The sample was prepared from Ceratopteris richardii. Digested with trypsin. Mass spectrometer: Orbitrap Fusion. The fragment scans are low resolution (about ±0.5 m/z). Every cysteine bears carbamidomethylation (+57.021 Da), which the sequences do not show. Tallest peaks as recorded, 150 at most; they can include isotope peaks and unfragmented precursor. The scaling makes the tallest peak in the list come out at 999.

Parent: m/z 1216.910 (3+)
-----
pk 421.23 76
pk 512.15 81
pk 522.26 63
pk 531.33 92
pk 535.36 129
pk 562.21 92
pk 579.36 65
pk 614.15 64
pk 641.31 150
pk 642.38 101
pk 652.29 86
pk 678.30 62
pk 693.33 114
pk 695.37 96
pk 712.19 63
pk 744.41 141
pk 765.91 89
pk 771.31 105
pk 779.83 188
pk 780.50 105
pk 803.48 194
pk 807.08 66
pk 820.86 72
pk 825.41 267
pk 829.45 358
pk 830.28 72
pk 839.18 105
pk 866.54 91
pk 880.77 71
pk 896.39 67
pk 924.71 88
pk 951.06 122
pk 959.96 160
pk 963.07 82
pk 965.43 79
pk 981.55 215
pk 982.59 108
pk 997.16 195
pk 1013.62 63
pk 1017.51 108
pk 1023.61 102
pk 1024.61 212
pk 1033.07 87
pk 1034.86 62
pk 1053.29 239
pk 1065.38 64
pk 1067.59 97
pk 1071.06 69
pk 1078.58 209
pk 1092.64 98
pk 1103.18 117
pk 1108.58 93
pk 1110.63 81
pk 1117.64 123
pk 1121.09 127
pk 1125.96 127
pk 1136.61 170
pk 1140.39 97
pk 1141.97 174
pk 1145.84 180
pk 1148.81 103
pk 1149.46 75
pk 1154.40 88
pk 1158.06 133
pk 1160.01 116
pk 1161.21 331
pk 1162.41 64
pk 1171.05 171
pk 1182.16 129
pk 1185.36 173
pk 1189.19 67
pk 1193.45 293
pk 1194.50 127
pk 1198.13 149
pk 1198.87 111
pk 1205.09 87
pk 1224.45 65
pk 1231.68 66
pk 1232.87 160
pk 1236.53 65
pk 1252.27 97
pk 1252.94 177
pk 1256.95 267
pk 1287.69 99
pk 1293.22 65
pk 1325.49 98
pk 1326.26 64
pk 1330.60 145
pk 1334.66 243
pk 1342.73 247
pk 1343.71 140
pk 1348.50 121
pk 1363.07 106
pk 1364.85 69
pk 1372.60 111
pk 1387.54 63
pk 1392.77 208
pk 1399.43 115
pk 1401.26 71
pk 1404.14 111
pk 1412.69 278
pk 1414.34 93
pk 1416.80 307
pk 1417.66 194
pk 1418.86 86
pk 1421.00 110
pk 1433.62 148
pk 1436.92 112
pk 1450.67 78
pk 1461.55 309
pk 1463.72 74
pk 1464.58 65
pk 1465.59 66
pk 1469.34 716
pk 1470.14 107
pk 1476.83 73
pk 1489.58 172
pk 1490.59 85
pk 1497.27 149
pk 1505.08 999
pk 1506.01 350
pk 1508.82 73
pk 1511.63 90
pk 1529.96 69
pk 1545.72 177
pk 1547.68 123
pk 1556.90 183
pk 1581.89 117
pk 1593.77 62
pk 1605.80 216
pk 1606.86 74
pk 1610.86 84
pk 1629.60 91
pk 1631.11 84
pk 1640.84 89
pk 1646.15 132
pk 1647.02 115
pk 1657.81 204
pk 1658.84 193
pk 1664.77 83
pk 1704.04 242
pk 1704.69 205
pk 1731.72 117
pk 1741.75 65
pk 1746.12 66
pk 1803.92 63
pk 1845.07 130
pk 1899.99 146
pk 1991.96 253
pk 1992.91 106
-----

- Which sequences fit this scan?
  APGETCHIVIDHGGNVPYWEGQSYGVIAPGENPK
Chance of being right: 0.99

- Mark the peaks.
  641.31  y6
695.37  y7-NH3
779.83  b15++
825.41  y8
829.45  b16++
866.54  y16++ or b8
965.43  b9
981.55  y10
982.59  y10 13C
1078.58  b10
1103.18  y20++
1160.01  y22++
1161.21  y32+++
1193.45  b11 or y33+++
1231.68  y12
1330.60  b12
1334.66  b24++
1342.73  y25++ or y13-NH3
1363.07  b25++
1387.54  b13
1412.69  b26++
1416.80  y14
1417.66  y14 13C
1469.34  b27++
1505.08  b28++
1545.72  y15
1581.89  b30++
1657.81  b16
1658.84  b16 13C
1991.96  y18
1992.91  y18 13C

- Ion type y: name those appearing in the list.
  y6, y8, y10, y12, y14, y15, y18, y20, y22 and y32.